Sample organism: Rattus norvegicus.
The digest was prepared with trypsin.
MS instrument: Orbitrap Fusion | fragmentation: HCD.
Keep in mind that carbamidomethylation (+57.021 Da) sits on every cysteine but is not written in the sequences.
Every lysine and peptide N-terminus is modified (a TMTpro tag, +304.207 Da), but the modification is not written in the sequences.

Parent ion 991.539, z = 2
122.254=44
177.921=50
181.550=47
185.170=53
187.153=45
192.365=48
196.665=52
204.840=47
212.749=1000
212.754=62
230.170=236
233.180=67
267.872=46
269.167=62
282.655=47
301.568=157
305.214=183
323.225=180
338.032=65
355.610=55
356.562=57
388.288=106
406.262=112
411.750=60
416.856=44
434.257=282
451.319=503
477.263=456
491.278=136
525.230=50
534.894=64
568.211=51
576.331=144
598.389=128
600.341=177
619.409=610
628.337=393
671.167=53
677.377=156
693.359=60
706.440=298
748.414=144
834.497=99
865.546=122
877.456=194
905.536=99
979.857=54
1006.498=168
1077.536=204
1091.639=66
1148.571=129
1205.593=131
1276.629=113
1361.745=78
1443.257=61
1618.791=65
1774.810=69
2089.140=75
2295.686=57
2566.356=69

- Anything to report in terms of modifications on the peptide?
  No modification to report.

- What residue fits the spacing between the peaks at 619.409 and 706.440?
  The gap equals 87.031 and corresponds to serine (S), which has a residue mass of 87.032.

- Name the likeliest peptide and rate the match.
  1) GDVTAEEAAGASPAK - very strong, 99%

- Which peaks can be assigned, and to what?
  451.32  y(1) +K
619.41  y(3) +PA
706.44  y(4) +S
834.50  y(6) +GA
905.54  y(7) +A
477.26  b(2) +GD
576.33  b(3) +V
677.38  b(4) +T
748.41  b(5) +A
877.46  b(6) +E
1006.50  b(7) +E
1077.54  b(8) +A
1148.57  b(9) +A
1205.59  b(10) +G
1276.63  b(11) +A
305.21  tag ion

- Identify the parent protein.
  MARCKS-related protein (Marcksl1, Q9EPH2), residues 11 to 25.